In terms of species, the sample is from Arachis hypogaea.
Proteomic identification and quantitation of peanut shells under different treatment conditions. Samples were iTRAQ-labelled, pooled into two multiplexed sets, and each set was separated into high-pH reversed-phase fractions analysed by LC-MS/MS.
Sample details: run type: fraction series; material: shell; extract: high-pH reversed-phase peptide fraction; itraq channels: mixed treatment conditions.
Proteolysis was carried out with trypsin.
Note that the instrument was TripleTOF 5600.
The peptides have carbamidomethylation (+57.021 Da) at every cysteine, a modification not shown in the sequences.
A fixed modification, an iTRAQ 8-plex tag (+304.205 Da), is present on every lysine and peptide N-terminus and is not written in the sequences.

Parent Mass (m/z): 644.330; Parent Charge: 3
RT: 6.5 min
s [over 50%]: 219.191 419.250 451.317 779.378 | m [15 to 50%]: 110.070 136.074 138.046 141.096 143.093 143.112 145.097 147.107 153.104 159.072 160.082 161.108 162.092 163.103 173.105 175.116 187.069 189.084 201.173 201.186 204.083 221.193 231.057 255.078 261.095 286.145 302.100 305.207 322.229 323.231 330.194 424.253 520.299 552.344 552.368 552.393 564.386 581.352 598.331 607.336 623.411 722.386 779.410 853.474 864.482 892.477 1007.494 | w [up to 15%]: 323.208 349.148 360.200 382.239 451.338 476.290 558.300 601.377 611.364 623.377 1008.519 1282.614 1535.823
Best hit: NTSDGIDADDATK
Confidence: 0.99
Runners-up: none close
Intensity explained: 28%
Annotated peaks: 302.100 is int(DAD); 419.250 is b1; 451.317 is y1; 520.299 is b2; 552.368 is y2; 607.336 is b3; 623.411 is y3; 779.378 is b5; 853.474 is y5; 892.477 is b6; 1007.494 is b7